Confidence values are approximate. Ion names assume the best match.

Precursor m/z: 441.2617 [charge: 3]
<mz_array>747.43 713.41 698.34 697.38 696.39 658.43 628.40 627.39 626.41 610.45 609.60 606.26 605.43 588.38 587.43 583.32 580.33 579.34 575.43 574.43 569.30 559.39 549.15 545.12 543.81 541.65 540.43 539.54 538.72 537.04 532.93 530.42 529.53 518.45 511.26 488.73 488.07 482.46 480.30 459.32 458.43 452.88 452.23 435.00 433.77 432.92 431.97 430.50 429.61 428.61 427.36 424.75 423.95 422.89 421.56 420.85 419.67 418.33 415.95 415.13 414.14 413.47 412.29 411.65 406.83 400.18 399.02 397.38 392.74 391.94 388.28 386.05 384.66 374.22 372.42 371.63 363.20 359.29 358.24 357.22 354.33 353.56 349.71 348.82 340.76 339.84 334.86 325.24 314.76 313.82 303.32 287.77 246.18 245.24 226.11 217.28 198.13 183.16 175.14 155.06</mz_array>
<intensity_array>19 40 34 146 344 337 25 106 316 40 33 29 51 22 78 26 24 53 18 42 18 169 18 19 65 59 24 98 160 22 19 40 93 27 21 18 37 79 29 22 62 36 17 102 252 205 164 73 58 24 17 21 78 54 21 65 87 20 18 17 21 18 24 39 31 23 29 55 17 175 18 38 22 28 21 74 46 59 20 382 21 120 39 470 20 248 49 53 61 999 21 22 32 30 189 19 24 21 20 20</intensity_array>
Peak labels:
mz,ion
175.14,y1 +R
246.18,y2 +A
359.29,y3 +L
529.53,y5 +AV
626.41,y6 +P
696.39,b8
348.82,b8²⁺
432.92,b10²⁺ +PA
538.72,b12²⁺ +VL
339.84,b8-H2O²⁺
530.42,y5+i
627.39,y6+i
Putative peptide: LRGPGSGAPAVLAR
Confidence in the match: 99%
Also possible: none close
Mass error: +0.5 ppm | Intensity explained: 27% | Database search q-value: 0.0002 | From protein: MEKHLA domain-containing protein (CHLRE_17g721650v5, A0A2K3CQC0) | Protein's organism: Chlamydomonas reinhardtii | Observed mass: 1320.763 Da | Residues the ladder does not order: L1-A8

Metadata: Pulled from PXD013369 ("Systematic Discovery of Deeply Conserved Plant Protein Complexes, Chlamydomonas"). Species: Chlamydomonas reinhardtii. Sample details: run type: fraction series; strain: UTEX 2337 (cell wall-less); material: whole cells; extract: nuclear extract (CelLytic PN kit); method: size exclusion fractionation (BioSep-SEC-s4000), Orbitrap Fusion; fraction: 27. Proteins were cut into peptides with trypsin. Low-resolution MS/MS; allow 0.5 m/z on fragment masses.